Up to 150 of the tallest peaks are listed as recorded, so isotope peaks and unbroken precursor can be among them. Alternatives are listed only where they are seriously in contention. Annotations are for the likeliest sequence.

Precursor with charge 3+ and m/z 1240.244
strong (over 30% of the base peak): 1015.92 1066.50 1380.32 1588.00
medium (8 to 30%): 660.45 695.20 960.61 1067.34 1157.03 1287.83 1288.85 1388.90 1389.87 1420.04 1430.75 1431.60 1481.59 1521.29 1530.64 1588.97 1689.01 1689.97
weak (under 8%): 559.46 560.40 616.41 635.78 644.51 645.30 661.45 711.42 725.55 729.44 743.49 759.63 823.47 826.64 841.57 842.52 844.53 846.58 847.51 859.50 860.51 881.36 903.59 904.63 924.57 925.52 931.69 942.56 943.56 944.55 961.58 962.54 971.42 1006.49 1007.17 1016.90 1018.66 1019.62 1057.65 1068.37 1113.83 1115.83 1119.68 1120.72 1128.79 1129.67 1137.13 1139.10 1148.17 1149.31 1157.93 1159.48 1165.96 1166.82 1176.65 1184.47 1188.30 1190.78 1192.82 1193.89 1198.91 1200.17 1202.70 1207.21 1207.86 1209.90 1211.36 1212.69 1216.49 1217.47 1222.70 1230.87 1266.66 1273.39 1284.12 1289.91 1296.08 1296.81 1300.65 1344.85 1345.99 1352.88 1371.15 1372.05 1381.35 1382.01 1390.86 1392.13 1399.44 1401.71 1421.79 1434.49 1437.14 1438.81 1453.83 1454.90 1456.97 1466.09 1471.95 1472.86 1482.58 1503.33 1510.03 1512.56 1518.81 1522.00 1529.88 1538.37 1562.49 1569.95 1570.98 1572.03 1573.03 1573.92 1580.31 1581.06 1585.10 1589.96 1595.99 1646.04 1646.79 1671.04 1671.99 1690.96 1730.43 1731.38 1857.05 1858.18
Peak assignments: none
Putative peptide: unassigned
Measured neutral mass: 3717.710 Da

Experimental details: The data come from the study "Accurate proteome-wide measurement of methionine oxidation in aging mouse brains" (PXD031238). Sample source (organism): Mus musculus. Recorded for this sample: strain: C57BL/6; material: brain cortex. Enzymatic digestion was performed using trypsin. Instrument: Orbitrap Fusion Lumos (fragmentation by CID). Fragment tolerance: 0.5 m/z.